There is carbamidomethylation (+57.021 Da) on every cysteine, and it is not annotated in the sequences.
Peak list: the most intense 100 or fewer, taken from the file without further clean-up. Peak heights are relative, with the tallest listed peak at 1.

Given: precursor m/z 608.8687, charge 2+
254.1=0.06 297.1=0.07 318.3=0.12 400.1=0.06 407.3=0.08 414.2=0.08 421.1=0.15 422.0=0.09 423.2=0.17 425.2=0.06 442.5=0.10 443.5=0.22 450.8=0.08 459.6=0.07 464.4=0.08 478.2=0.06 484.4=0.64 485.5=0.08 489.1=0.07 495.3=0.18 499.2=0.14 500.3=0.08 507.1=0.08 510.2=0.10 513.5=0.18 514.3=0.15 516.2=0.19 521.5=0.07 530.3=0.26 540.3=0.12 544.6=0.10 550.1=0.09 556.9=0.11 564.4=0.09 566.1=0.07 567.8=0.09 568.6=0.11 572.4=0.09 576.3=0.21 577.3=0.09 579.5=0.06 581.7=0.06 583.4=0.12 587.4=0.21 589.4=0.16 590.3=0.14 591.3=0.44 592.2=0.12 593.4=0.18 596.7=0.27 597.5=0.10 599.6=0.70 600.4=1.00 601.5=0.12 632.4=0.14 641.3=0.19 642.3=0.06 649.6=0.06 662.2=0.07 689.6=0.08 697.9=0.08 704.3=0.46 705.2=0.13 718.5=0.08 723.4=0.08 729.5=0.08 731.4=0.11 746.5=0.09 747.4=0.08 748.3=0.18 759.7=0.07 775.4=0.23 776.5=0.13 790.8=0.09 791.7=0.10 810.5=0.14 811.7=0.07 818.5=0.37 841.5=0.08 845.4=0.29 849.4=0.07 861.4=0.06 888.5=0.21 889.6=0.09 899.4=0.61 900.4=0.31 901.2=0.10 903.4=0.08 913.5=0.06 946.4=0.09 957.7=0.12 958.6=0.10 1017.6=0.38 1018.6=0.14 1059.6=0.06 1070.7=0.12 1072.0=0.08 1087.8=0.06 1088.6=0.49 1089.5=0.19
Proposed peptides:
  KAELAPTVFLK (almost certain)
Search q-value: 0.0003 | Protein match: Glucose-6-phosphate isomerase (KP509_11G085000, A0A8T2TXF1) | Protein's organism: Ceratopteris richardii
Assignments: y3 407.3, a4 414.2, b4-NH3 425.2, b5-H2O 495.3, parent-H2O++ 599.6, y6 704.3, y6 isotope 705.2, y7 775.4, y7 isotope 776.5, b8 810.5, y8 888.5, y8 isotope 889.6, y9 1017.6, y9 isotope 1018.6, y10 1088.6, y10 isotope 1089.5

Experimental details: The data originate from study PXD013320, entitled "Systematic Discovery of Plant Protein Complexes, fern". Sample source (organism): Ceratopteris richardii. The protease here was trypsin. Instrument = Orbitrap Fusion. The fragment scans are low resolution (about ±0.5 m/z).